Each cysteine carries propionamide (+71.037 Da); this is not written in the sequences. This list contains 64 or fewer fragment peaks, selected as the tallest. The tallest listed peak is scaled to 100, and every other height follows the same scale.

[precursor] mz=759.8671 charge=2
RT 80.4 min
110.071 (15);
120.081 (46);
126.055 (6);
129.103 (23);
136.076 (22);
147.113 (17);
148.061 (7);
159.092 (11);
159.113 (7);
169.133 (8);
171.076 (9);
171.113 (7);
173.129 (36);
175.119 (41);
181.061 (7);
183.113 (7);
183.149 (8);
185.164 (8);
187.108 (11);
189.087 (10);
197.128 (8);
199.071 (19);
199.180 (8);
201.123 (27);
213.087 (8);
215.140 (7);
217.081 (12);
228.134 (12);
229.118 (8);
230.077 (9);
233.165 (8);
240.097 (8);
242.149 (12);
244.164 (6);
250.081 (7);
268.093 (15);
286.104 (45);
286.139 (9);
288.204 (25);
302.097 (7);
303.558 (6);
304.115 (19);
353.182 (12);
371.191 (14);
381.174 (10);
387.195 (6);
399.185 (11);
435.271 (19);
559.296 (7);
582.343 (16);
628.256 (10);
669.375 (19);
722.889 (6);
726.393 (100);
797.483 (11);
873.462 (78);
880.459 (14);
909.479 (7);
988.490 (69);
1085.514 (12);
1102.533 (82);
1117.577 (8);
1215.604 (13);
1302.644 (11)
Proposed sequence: ESSLNDFGSFFLR
Match probability: 0.99
Modified residues: none | Molecular formula: C69H99N17O22 | Calculated mass: 1517.7151 Da | Cleavages seen: 11 of 12 | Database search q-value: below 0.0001 | Protein match: Leucine-rich PPR motif-containing protein, mitochondrial (LRPPRC, A0AAA9SR44) | Location: 367-379 | Taxon: Bos taurus | Stretches of unproven order: E1-S2
Annotated peaks: y1 (175.119) | y2 (288.204) | y3 (435.271) | y4 (582.343) | y5 (669.375) | y6 (726.393) | y7 (873.462) | y8 (988.490) | y9 (1102.533) | y10 (1215.604) | y11 (1302.644) | b2 (217.081) | b3 (304.115) | y9-NH3 (1085.514) | b2-H2O (199.071) | b3-H2O (286.104) | b4-H2O (399.185) | b6-H2O (628.256) | a2 (189.087) | internal SL-CO (173.129) | internal SL-H2O (183.113) | internal SL (201.123) | internal LN (228.134) | internal ND (230.077) | imm F (120.081)

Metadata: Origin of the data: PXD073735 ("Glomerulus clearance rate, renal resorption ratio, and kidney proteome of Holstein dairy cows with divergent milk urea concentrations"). Sample source (organism): Bos taurus. Sample details: strain: German Holstein; material: kidney cortex and medulla; medium: total mixed ration, 15% crude protein. Digested with trypsin. Which instrument? Q Exactive HF.